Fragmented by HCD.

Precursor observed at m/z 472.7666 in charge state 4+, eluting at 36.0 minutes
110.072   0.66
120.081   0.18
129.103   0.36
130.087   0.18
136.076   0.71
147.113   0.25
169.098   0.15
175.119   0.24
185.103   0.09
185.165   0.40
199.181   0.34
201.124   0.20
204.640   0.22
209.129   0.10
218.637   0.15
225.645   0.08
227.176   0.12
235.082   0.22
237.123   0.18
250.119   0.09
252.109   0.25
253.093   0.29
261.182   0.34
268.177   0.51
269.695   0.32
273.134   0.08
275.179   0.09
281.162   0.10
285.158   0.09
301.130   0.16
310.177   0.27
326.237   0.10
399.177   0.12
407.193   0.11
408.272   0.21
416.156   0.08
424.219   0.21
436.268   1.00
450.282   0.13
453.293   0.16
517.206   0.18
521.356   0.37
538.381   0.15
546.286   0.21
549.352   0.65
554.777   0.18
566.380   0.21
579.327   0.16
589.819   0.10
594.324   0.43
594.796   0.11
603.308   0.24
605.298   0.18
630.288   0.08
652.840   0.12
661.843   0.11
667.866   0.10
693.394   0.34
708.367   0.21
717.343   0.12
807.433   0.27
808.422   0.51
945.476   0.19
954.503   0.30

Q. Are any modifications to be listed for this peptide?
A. None to report.

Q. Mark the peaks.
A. 110.072 = imm(H) | 129.103 = y1-H2O | 130.087 = y1-NH3 | 136.076 = imm(Y) | 147.113 = y1 | 169.098 = internal PA | 199.181 = internal IL-CO | 218.637 = b4-NH3^2 | 227.176 = internal IL | 253.093 = internal HD | 268.177 = b2-NH3 | 273.134 = internal YH-CO | 275.179 = b5-NH3^2 | 285.158 = internal GLN | 301.130 = internal YH | 310.177 = y2 | 407.193 = y3-NH3 | 416.156 = internal YHD | 424.219 = y3 | 436.268 = b4-NH3 | 453.293 = b4 | 517.206 = internal TYHD | 538.381 = a5 | 549.352 = b5-NH3 | 554.777 = y9^2 | 566.380 = b5 | 589.819 = b10-NH3^2 | 594.324 = y5 | 605.298 = y10^2 | 652.840 = y11-H2O^2 | 661.843 = y11^2 | 667.866 = b12-NH3^2 | 693.394 = y6 | 808.422 = y7 | 945.476 = y8

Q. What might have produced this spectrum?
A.
1) KRPAILTYHDVGLNYK | 0.99

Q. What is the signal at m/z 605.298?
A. m/z 605.298 is y10^2: the last 10 residues (TYHDVGLNYK), charge 2+.

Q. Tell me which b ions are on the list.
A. b4 and b5.